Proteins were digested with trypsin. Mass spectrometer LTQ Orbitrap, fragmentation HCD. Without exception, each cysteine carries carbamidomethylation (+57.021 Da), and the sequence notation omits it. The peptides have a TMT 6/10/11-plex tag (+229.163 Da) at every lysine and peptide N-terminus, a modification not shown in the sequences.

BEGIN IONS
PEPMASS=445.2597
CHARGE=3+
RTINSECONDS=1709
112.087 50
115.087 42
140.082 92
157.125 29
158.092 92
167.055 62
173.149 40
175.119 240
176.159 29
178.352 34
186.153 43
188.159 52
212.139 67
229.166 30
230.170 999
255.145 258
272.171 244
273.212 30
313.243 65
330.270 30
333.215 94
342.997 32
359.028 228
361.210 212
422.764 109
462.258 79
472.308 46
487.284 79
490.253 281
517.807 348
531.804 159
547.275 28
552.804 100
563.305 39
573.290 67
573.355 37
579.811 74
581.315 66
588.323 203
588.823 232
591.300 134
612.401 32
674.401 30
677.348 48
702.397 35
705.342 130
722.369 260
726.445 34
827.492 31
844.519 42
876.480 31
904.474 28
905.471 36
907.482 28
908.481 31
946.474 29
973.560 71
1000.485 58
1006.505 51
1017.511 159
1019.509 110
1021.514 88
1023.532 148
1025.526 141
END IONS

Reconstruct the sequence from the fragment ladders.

Since the precursor at m/z 445.2597 has charge 3+, its neutral mass is 1332.757 Da.

From a start of water plus a proton (19.018), the y ions read from the C-terminal end:
y1 175.119: +156.101 = R
y2 272.171: +97.052 = P
y? 844.519: +572.348 = a gap, left open
y? 973.560: +129.041 = E
What is left from the last y ion to MH+: 360.20 = M with the terminal +229.16

b-ion series, N-terminus onward, starting at 1.007 (a proton):
b1 361.210: +360.203 = M with the terminal +229.16
b2 490.253: +129.043 = E
b3 591.300: +101.047 = T
b4 705.342: +114.042 = N
Mass difference, last b ion to MH+ minus H2O: 610.41 = a gap, left open

The complement of y 272.171 lies 357.26 from b 705.342: K(+229.16)

This spectrum was matched to METNKPR, which has a computed mass of 1332.759 Da.

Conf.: firm
Peak annotations: R-NH3 immonium (112.09), y1-NH3+ (158.09), y1+ (175.12), intact tag (230.17), y2-NH3+ (255.15), y2+ (272.17), a1+ (333.22), b1+ (361.21), y5++ (422.76), a2+ (462.26), y6++ (487.28), b2+ (490.25), b5++ (531.80), a3+ (563.31), b3-H2O+ (573.29), int. TNK (573.36), b3+ (591.30), y3-NH3+ (612.40), a4+ (677.35), int. ETNK (702.40), b4+ (705.34), y4-NH3+ (726.45), y5-NH3+ (827.49), y5+ (844.52), y6+ (973.56)